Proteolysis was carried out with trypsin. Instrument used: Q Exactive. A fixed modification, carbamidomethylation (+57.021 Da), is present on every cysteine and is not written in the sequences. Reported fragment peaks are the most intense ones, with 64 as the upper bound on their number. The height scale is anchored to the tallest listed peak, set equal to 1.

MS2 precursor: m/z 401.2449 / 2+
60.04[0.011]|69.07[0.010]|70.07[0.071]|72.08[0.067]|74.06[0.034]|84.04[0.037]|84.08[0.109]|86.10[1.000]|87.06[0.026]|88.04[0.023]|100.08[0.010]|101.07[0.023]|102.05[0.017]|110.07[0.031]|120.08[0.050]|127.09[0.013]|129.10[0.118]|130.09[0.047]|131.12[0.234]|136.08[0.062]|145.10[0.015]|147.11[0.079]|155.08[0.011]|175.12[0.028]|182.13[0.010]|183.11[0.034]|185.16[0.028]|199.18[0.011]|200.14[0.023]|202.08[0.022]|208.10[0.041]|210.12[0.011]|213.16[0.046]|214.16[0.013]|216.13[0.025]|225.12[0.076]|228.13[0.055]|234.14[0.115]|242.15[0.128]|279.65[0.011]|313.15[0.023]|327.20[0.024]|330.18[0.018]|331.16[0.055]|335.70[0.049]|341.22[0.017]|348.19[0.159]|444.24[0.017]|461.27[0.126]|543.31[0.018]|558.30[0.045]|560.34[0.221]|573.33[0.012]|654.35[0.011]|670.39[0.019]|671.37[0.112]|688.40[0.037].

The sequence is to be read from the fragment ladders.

Charge 2+ and m/z 401.2449 put the neutral mass of the precursor at 800.475 Da.

The y series is read from the C-terminus and starts from water plus a proton (19.018):
y1 147.11: +128.09 = K
y2 234.14: +87.03 = S
y3 348.19: +114.05 = N
y4 461.27: +113.08 = L/I
y5 560.34: +99.07 = V
y6 688.40: +128.06 = Q
From the final y ion to the full peptide (MH+): 113.08 = L/I

The b ions, taken from the N-terminus, build up from a proton (1.007):
b2 242.15: +241.14 = a gap, perhaps L/I + Q
b3 341.22: +99.07 = V

We match the spectrum to LQVLNSK, calculated mass 800.476 Da. Caveat: nothing in these steps tells L from I.

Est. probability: 99%
Ions assigned:
- 86.10: immonium L/I
- 560.34: y5
- 348.19: y3
- 242.15: b2
- 461.27: y4
- 129.10: y1-H2O
- 234.14: y2
- 671.37: y6-NH3
- 84.08: immonium K-NH3
- 147.11: y1
- 225.12: b2-NH3
- 72.08: immonium V
- 331.16: y3-NH3
- 228.13: int QV
- 335.70: y6-H2O²⁺
- 130.09: y1-NH3
- 213.16: int VL
- 84.04: immonium Q-NH3
- 688.40: y6
- 185.16: int VL-CO
- 87.06: immonium N
- 216.13: y2-H2O
- 327.20: int VLN
- 200.14: int QV-CO
- 101.07: immonium Q
- 202.08: int NS
- 670.39: y6-H2O
- 543.31: y5-NH3
- 330.18: y3-H2O
- 341.22: b3
- 444.24: y4-NH3
- 214.16: a2
- 60.04: immonium S